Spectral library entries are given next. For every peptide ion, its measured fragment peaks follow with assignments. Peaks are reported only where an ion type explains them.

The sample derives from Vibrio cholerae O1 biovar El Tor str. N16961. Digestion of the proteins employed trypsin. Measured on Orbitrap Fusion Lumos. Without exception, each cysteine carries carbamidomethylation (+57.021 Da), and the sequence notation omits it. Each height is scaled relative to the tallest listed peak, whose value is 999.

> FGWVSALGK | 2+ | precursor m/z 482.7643
(120.081,999) (imm(F))
(129.103,114) (y1-18)
(130.086,50) (y1-17)
(147.113,104) (y1)
(159.092,298) (imm(W))
(177.102,87) (a2)
(204.135,105) (y2)
(205.098,111) (b2)
(372.209,78) (y7-17^2)
(475.288,182) (y5)
(574.356,208) (y6)
(760.437,98) (y7)
(817.456,207) (y8)
ID confidence: secure, 99%

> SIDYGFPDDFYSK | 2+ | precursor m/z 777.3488
(120.081,999) (imm(F))
(129.103,84) (y1-18)
(130.087,60) (y1-17)
(136.076,72) (imm(Y))
(147.113,91) (y1)
(173.129,267) (a2)
(201.124,105) (b2)
(316.152,86) (b3)
(328.116,45) (int(PDD))
(336.120,49) (int(DYG))
(475.184,59) (int(FPDD))
(659.305,44) (y5)
(871.381,233) (y7)
(1018.450,45) (y8)
(1075.478,75) (y9)
ID confidence: probable, 90%

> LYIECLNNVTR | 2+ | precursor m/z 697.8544
(136.076,999) (imm(Y))
(175.119,219) (y1)
(249.160,593) (a2)
(603.320,213) (y5)
(716.406,202) (y6)
(876.436,560) (y7)
(1005.480,744) (y8)
(1118.561,518) (y9)
ID confidence: probable, 90%

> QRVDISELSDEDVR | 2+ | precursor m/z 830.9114
(129.112,63) (imm(R))
(158.092,44) (y1-17)
(175.119,320) (y1)
(201.122,112) (int(IS))
(229.117,50) (int(DI))
(268.139,56) (b2-17)
(274.188,999) (y2)
(285.164,45) (b2)
(389.215,50) (y3)
(482.228,55) (b4-17)
(499.267,226) (b4)
(518.255,116) (y4)
(821.907,484) (p-18^2)
(822.398,396) (p-17^2)
(828.425,84) (b7)
(833.399,77) (y7)
(1049.473,92) (y9)
(1143.563,201) (b10)
(1162.572,253) (y10)
(1272.618,83) (b11)
(1277.573,76) (y11)
(1369.611,120) (b12-18)
(1376.649,78) (y12)
(1387.636,626) (b12)
ID confidence: secure, 99%

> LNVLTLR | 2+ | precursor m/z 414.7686
(158.093,187) (y1-17)
(175.119,751) (y1)
(200.139,627) (a2)
(211.108,293) (b2-17)
(228.135,940) (b2)
(288.204,206) (y2)
(327.203,187) (b3)
(389.252,788) (y3)
(502.335,944) (y4)
(601.403,999) (y5)
(698.414,157) (y6-17)
(715.448,632) (y6)
ID confidence: secure, 99%